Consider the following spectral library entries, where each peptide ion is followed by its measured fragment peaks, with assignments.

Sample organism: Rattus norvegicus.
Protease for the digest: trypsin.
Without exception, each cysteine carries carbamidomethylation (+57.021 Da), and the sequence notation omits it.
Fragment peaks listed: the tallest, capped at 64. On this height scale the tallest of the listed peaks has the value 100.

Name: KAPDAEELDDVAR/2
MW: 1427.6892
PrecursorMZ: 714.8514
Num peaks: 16
129.102 100
175.119 31 y(1)
199.775 35
213.087 28 PD internal
284.124 27 APD internal
345.225 28 y(3)
401.439 18
460.252 27 y(4)
615.287 66 y(11)^2+
688.366 31 y(6)
817.405 40 y(7)
946.450 38 y(8)
1017.481 75 y(9)
1132.516 60 y(10)
1229.566 79 y(11)
1300.601 21 y(12)
Assignment confidence: 99%